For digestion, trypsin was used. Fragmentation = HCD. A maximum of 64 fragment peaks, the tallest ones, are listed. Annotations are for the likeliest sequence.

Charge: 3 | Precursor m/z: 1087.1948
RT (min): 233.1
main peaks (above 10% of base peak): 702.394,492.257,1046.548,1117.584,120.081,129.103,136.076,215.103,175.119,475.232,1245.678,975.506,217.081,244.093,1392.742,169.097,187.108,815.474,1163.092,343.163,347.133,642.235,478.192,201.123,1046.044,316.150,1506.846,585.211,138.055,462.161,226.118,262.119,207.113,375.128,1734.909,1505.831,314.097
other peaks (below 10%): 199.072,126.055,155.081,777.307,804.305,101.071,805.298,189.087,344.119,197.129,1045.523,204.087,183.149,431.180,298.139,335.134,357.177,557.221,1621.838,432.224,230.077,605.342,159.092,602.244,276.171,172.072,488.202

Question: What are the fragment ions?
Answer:
- y1, 175.12
- y4, 492.26
- y5, 605.34
- y6, 702.39
- y7, 815.47
- y8, 975.51
- y9, 1046.55
- y10, 1117.58
- y11, 1245.68
- y12, 1392.74
- y13, 1505.83
- y15, 1734.91
- y18++, 1046.04
- y20++, 1163.09
- b2, 215.10
- b3, 316.15
- b4, 431.18
- b5, 488.20
- b6, 602.24
- y4-NH3, 475.23
- b3-H2O, 298.14
- b6-NH3, 585.21
- b7-NH3, 642.24
- b8-H2O, 804.31
- b8-NH3, 805.30
- a2, 187.11
- internal PG, 155.08
- internal GN, 172.07
- internal DT-CO, 189.09
- internal DT-H2O, 199.07
- internal IS, 201.12
- internal DT, 217.08
- internal ND, 230.08
- internal NE, 244.09
- internal FN, 262.12
- internal FK, 276.17
- internal NGY, 335.13
- internal LND, 343.16
- internal DGNG, 344.12
- internal NEL, 357.18
- internal SFNE, 478.19
- Imm-F, 120.08
- Imm-Y, 136.08
- y13 13C, 1506.85

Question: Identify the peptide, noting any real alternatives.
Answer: VDTDGNGYISFNELNDLFKAAC(cam)LPLPGYR
Chance of being right: 99%